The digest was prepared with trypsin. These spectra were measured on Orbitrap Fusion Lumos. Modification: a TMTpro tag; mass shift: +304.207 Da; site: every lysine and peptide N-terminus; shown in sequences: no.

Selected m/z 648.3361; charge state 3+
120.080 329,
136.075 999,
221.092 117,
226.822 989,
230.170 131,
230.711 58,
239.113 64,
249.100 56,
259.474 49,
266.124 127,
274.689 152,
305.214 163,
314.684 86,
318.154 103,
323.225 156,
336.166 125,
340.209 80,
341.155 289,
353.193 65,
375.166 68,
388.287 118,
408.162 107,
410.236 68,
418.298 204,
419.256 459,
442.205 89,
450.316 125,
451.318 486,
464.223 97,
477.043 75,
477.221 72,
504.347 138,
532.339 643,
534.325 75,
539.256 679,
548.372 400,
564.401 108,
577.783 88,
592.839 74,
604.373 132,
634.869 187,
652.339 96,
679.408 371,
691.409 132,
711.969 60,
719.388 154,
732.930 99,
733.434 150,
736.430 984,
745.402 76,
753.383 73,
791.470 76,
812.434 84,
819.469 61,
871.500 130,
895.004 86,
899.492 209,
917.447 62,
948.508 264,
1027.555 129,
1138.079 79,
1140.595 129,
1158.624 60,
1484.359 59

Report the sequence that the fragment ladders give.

Neutral mass 1941.986 Da (precursor m/z 648.3361, 3+).

y series read C-terminus first; origin at water plus a proton (19.018):
y(n) 341.155: +322.137 = a stretch of undetermined residues
y(n) 442.205: +101.050 = T
y(n) 539.256: +97.051 = P
y(n) 652.339: +113.083 = L/I
y(n) 753.383: +101.044 = T
Gap between the last y ion and the whole peptide (MH+): 1189.61 = a stretch of undetermined residues

b ladder from the N-terminus, baseline proton = 1.007:
b1 419.256: +418.249 = N with the terminal +304.21
b2 532.339: +113.083 = L/I
b3 679.408: +147.069 = F
b4 736.430: +57.022 = G
b5 899.492: +163.062 = Y
b6 1027.555: +128.063 = Q

Given the precursor mass, the b ion at 1027.555 and the y ion at 753.383 break bonds that are 163.06 apart: Y

Reading, N- to C-terminus: NLFGYQYTLPT<gap 322.137> (unresolved stretches are given as masses). Read L as L or I.

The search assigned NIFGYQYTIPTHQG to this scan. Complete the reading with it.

HQG accounts for the 322.137 gap (calc. 322.139).
Calculated mass 1941.991 Da; observed 1941.986 Da.

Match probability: 0.99
Annotated peaks:
imm(F) 120.080
imm(Y) 136.075
int. GY 221.092
int. TH 239.113
int. HQ 266.124
tag ion 305.214
int. PTH-H2O 318.154
int. PTH 336.166
y3 341.155
b1 419.256
y4 442.205
int. PTHQ 464.223
a2 504.347
b2 532.339
y5 539.256
y6 652.339
b3 679.408
b4 736.430
y7 753.383
a5 871.500
b5 899.492
b6 1027.555